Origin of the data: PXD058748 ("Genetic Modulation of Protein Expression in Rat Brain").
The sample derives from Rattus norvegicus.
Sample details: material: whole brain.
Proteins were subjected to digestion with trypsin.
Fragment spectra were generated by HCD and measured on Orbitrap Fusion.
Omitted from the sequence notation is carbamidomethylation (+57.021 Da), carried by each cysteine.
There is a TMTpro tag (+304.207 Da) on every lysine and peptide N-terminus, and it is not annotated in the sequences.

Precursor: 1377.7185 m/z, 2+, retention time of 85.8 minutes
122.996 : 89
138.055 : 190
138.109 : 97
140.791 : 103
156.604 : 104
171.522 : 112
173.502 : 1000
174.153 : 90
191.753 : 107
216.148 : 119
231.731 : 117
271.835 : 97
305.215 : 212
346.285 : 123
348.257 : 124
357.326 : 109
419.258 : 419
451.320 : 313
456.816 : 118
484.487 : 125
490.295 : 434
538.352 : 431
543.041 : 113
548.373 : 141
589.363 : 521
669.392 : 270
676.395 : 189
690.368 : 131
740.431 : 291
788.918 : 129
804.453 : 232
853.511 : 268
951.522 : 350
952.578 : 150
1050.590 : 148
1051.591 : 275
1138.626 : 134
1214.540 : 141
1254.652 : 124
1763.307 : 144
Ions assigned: 589.363 (b3) | 490.295 (b2) | 538.352 (y2) | 419.258 (b1) | 951.522 (b6) | 451.320 (y1) | 740.431 (y4) | 669.392 (y3) | 853.511 (y5) | 804.453 (b5) | 305.215 (cleaved tag) | 676.395 (b4) | 952.578 (y6) | 1050.590 (b7)
Shortlist:
  NAVSQFVSSM(+15.99)SASADVLAMSK (0.99)
Modifications: oxidation on M10; Formula: C105[13C]14H198N26[15N]4O39S2; Calculated mass: 2753.4225 Da; Precursor mass error: -0.0 ppm; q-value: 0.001; Protein's organism: Rattus norvegicus; Residues the ladder does not order: S8-D15